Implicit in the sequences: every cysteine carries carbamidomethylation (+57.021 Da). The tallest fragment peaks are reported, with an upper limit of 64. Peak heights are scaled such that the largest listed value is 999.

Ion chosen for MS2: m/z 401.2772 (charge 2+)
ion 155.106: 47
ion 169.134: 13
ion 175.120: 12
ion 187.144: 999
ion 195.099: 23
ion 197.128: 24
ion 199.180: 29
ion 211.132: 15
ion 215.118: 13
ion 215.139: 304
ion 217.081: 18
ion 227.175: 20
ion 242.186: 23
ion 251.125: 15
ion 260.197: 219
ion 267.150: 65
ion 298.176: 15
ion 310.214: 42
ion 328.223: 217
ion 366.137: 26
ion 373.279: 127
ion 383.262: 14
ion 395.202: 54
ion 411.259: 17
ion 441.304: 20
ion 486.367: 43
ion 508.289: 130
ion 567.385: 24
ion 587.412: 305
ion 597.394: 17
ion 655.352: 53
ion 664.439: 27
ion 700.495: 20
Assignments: 260.20 -> y(2) +IK, 373.28 -> y(3) +I, 486.37 -> y(4) +I, 587.41 -> y(5) +T, 700.50 -> y(6) +L, 215.14 -> b(2) +TL, 242.19 -> y(2)-18, 197.13 -> b(2)-18, 298.18 -> b(3)-18, 411.26 -> b(4)-18, 187.14 -> a(2), 199.18 -> internal-II-28, 227.18 -> internal-II, 310.21 -> internal-LTI-18, 328.22 -> internal-LTI, 441.30 -> internal-LTII
Sequence: TLTIIIK
How sure: 98%
Modified residues: none
Elemental formula: C38H72N8O10
Theoretical neutral mass: 800.5371 Da
Share of listed intensity explained: 81%
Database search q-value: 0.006
Observed mass: 800.540 Da
Order not fixed by the main ion series: I6-K7

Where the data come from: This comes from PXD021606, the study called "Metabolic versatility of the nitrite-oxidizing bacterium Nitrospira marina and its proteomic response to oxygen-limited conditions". The sample is from Nitrospira marina Nb-295. Recorded for this sample: strain: Nb-295; material: cells. Enzyme: trypsin. Source instrument: Q Exactive.